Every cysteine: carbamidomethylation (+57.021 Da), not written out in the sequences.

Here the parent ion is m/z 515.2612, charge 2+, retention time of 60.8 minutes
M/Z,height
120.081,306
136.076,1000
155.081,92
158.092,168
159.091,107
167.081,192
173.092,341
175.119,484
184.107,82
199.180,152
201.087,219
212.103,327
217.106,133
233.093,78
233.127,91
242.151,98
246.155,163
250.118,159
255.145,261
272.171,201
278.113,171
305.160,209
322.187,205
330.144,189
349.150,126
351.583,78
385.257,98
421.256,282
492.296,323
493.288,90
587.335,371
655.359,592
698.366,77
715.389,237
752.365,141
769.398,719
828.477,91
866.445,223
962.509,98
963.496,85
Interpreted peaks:
* 175.12 = y1 +R
* 322.19 = y2 +F
* 421.26 = y3 +V
* 492.30 = y4 +A
* 655.36 = y5 +Y
* 769.40 = y6 +N
* 866.45 = y7 +P
* 158.09 = y1-NH3
* 305.16 = y2-NH3
* 752.37 = y6-NH3
* 233.13 = a2
* 184.11 = int PN-CO
* 212.10 = int PN
* 250.12 = int NY-CO
* 278.11 = int NY
* 349.15 = int NYA
* 120.08 = imm F
* 136.08 = imm Y
Peptide matches: {"YPNYAVFR": 0.99}
Molecular formula: C50H68N12O12
Matched intensity: 62%
Bonds covered: 7 of 7
Measured neutral mass: 1028.508 Da
Order not fixed by the main ion series: none

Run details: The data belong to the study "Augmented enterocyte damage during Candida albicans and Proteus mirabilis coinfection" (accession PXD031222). The study's record names Candida albicans and Proteus mirabilis HI4320. Sample details: strain: HI4320; medium: KBM cell culture medium; treatment: none (unconditioned medium); time: 5 h. Proteins were proteolysed with trypsin. What were the spectra measured on? Q Exactive HF.